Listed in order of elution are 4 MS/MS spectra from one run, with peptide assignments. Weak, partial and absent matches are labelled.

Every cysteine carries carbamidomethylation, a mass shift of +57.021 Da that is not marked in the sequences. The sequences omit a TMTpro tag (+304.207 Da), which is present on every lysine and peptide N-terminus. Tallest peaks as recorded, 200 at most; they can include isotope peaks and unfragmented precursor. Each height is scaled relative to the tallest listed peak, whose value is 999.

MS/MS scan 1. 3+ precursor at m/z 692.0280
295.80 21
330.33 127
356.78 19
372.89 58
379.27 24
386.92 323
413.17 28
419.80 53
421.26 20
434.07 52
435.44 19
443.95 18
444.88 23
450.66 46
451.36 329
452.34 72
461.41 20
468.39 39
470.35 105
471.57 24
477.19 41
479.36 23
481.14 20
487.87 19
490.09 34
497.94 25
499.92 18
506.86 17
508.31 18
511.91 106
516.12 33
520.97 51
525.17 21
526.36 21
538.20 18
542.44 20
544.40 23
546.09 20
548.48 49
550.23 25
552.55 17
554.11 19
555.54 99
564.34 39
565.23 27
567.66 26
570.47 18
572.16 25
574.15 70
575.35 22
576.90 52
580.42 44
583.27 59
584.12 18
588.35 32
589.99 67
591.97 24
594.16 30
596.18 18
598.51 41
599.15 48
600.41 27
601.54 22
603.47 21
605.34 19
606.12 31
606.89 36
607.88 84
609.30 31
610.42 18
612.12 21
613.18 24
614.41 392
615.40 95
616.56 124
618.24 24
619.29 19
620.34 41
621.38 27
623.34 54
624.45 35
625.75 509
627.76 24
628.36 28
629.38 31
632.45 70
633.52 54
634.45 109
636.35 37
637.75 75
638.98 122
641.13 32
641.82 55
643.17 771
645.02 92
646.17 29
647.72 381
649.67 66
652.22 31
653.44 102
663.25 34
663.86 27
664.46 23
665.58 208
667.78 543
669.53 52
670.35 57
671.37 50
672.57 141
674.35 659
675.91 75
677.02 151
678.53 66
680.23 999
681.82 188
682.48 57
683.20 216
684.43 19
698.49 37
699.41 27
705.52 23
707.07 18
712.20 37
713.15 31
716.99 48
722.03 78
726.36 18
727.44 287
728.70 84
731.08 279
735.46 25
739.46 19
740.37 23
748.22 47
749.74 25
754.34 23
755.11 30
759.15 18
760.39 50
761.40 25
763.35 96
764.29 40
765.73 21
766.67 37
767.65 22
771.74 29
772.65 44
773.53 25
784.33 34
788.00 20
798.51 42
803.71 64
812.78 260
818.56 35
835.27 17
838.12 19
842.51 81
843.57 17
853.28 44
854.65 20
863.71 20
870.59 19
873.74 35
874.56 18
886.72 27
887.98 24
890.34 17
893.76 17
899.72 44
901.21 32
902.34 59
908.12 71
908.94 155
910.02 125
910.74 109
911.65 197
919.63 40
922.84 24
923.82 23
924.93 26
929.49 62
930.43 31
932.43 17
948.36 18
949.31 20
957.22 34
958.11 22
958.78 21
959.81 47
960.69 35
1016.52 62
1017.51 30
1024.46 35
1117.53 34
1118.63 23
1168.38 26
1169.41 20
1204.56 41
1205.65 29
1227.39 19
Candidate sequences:
1) RES(+79.97)LSTSSDLYK - 95%
Calculated mass: 2073.0640 Da | Cleavages seen: 5 of 11 | From protein: Pumilio homolog 2 (Pum2, Q80U58) | Taxon: Mus musculus
Fragment ions:
y1	451.36
y2	614.41
y3	727.44
y4	842.51
b1	461.41
b9²⁺	674.35
b10²⁺	731.08
b11²⁺	812.78
y5-H2O	911.65
b3-H3PO4²⁺	330.33
b4-H3PO4²⁺	386.92
b8-H2O²⁺	607.88
b9-H3PO4²⁺	625.75
b9-H2O²⁺	665.58
b10-H3PO4²⁺	681.82
b11-H3PO4²⁺	763.35
y1 M+1	452.34
y2 M+1	615.40
y4 M+1	843.57

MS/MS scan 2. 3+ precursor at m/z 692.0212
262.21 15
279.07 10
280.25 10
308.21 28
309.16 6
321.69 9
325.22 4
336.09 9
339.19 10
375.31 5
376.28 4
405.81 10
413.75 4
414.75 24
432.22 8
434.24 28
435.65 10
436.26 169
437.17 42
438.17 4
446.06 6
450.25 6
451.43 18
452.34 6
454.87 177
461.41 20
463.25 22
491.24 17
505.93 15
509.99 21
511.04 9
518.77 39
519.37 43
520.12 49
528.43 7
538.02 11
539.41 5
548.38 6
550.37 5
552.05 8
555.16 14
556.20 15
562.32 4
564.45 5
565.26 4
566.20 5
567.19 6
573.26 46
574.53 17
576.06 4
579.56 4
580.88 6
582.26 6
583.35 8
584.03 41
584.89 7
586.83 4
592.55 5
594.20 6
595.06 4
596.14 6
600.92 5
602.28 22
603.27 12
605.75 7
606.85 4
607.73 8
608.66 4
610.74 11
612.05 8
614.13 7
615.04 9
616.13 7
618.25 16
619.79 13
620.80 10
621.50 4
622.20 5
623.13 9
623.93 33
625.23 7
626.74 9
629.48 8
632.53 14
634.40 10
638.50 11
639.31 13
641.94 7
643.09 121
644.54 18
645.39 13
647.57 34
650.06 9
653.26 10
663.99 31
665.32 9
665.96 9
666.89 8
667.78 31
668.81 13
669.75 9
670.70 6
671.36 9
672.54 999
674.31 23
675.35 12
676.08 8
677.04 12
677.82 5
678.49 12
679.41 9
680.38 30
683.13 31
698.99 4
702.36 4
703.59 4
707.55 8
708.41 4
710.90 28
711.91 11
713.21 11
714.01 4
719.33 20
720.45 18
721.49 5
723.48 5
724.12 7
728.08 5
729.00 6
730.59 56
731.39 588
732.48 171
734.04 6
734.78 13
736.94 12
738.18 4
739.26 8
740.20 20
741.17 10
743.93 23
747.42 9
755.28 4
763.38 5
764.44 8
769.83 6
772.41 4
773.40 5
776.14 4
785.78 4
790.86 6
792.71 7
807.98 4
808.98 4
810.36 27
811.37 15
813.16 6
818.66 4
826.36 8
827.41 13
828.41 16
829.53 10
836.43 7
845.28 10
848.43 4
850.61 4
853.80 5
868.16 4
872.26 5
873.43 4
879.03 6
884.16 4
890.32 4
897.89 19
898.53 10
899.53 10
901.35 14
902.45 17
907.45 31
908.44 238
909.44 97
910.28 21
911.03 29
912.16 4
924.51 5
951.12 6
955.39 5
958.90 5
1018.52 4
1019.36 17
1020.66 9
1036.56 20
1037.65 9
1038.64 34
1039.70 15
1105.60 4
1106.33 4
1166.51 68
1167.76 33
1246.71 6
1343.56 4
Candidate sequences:
1) EPAEPPLQPAS(+79.97)PTLSR - 98%
Calculated mass: 2073.0468 Da | Cleavages seen: 7 of 15 | From protein: Serine/threonine-protein kinase WNK4 (Wnk4, Q80UE6) | Taxon: Mus musculus
Fragment ions:
y5	573.26
y6	740.20
y8	908.44
y8²⁺	454.87
y9²⁺	518.77
y12²⁺	672.54
b1	434.24
b3	602.28
b4	731.39
b7	1038.64
b8	1166.51
b8²⁺	584.03
b10²⁺	667.78
b4 M+1	732.48
y6 M+1	741.17
y8 M+1	909.44
b7 M+1	1039.70

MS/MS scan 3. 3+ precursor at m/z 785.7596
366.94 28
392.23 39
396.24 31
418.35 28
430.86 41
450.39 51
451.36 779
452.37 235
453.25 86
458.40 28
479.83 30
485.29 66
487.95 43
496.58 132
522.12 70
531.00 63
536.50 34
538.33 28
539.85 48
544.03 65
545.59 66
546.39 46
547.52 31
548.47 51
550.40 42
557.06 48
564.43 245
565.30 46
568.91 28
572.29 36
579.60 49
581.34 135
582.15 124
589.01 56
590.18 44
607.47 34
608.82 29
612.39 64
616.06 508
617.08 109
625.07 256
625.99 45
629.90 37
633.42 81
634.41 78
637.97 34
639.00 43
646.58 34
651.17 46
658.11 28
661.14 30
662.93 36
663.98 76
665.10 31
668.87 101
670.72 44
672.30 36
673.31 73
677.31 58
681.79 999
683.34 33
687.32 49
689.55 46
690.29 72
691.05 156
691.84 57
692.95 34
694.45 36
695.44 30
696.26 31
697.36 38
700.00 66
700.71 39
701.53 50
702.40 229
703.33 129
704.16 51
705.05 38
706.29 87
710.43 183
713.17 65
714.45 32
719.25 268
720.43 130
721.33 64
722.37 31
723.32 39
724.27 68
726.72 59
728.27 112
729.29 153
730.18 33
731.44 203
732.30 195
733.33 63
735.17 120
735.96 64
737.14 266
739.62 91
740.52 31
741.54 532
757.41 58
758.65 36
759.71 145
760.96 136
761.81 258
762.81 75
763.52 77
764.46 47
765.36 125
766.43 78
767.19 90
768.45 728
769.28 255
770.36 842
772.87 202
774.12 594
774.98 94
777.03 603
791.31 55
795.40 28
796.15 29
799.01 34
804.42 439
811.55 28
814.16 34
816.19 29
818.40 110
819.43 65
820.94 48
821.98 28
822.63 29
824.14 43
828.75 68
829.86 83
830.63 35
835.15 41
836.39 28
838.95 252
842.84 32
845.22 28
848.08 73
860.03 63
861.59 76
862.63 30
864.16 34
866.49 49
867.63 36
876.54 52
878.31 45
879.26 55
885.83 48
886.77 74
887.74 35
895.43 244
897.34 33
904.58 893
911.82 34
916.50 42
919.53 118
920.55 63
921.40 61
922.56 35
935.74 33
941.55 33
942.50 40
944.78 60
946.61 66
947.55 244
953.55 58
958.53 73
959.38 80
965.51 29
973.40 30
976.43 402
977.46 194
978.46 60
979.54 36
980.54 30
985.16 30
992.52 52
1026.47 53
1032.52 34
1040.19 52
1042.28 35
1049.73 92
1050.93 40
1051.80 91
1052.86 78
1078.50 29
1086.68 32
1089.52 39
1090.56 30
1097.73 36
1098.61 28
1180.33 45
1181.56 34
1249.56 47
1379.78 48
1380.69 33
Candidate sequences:
1) TGSLQLSSTSIGTSS(+79.97)LK - 80%
2) TGSLQLSSTSIGTS(+79.97)SLK - 20%
From protein: Cordon-bleu protein-like 1 (Cobll1, Q3UMF0) | Taxon: Mus musculus
Fragment ions under the best match:
y1	451.36
y2	564.43
y3	731.44
y4	818.40
y5	919.53
y6	976.43
b3	550.40
b6	904.58
b11	1379.78
b12²⁺	719.25
y3-H3PO4	633.42
y12-H2O²⁺	774.12
b9-H2O²⁺	581.34
b10-H2O²⁺	625.07
y7-H3PO4²⁺ or b7²⁺	496.58
y1 M+1	452.37
y2 M+1	565.30
y4 M+1	819.43
y5 M+1	920.55
y6 M+1	977.46
b11 M+1	1380.69

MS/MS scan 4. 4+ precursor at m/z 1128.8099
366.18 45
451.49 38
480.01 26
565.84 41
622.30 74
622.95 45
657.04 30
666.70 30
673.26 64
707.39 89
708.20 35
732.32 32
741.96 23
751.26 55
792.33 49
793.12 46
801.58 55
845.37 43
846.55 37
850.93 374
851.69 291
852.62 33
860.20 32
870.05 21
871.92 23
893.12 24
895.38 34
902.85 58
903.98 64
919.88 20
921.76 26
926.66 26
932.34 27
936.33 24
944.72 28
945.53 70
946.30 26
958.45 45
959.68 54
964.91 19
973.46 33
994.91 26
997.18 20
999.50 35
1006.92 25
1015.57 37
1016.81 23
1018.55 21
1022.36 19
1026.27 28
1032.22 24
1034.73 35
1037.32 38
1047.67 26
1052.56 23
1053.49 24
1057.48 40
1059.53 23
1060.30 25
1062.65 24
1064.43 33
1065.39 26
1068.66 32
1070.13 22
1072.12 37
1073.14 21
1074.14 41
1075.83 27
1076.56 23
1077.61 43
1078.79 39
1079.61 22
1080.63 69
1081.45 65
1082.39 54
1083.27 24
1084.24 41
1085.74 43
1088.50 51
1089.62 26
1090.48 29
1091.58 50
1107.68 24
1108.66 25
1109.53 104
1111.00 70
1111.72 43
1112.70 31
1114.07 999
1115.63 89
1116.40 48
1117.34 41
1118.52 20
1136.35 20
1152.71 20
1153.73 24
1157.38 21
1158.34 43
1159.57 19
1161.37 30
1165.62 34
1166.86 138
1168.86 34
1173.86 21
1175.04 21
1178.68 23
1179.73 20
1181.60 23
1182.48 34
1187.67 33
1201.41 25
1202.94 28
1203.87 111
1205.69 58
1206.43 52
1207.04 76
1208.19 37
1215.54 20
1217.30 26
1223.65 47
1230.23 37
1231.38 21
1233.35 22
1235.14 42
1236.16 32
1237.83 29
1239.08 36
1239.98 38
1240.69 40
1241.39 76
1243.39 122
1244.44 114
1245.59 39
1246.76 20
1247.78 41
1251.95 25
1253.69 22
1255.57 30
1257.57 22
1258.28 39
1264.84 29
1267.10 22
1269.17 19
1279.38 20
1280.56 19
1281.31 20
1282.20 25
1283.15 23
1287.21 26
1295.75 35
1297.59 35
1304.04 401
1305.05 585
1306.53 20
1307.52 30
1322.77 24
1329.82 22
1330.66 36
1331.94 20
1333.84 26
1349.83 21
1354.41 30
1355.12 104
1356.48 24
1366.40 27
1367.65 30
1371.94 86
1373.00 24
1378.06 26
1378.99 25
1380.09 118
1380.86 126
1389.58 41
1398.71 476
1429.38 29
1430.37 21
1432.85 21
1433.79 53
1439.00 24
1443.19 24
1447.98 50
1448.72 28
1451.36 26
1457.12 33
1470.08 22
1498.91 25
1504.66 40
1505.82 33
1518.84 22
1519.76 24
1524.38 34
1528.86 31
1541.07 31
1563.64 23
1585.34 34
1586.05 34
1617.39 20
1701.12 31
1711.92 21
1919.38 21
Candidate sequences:
1) EALNIIGDISTSTVSTPVPPPVDDTWLQNTSGHS(+79.97)PTPQR - 60%
2) EALNIIGDISTSTVSTPVPPPVDDTWLQNTSGHSPT(+79.97)PQR - 25%
3) none of these - 15%
From protein: Dynamin-2 (Dnm2, P39054) | Taxon: Mus musculus
Fragment ions under the best match:
y12	1389.58
y23²⁺	1304.04
y32³⁺	1166.86
b7	1015.57
b12	1518.84
b23²⁺	1305.05
y11-H2O or b9	1243.39
b12 M+1	1519.76

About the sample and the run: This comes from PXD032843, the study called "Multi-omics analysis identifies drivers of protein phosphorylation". Sample: Mus musculus. Recorded for this sample: strain: Collaborative Cross strains (mixed in multiplex); material: kidney; treatment: fasted 6 hours; extract: Fe-NTA phosphopeptide enrichment; multiplexed samples: male and female mice of 58 Collaborative Cross strains plus pooled reference. Protein cleavage by trypsin. Acquired with CID fragmentation. Fragment masses are of low resolution, good to about 0.5 m/z.